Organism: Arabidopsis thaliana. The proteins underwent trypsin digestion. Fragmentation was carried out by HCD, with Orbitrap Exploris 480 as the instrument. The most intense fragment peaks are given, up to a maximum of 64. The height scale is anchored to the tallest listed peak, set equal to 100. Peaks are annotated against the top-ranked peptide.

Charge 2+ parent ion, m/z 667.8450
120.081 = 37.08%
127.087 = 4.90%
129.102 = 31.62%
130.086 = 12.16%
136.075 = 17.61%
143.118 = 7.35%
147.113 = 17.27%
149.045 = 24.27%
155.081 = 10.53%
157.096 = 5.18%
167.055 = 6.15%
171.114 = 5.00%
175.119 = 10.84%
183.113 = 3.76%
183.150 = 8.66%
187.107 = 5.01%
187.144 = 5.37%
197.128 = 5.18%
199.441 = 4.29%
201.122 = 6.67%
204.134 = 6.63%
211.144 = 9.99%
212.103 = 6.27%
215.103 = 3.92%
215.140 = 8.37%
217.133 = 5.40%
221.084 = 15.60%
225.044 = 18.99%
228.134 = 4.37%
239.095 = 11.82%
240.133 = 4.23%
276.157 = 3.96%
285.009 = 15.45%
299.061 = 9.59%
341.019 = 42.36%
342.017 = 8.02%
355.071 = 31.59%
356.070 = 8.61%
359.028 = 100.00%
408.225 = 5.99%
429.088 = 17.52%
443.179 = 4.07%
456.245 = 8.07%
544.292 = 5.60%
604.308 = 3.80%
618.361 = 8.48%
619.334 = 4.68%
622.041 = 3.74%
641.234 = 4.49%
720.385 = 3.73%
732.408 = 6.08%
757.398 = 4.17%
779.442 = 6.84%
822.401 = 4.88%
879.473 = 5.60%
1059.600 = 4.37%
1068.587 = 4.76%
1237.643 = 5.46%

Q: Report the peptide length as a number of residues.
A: 13 residues in total.

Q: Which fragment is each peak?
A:
147.113,y1 +K
204.134,y2 +G
408.225,y4 +GF
618.361,y6 +PL
732.408,y7 +N
879.473,y8 +F
1237.643,y12
155.081,b2 +PG
212.103,b3 +G
129.102,y1-H2O
130.086,y1-NH3
187.107,y2-NH3
127.087,a2
120.081,imm F

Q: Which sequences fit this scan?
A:
* PGGPFFNPLGFGK (near certain, 99%)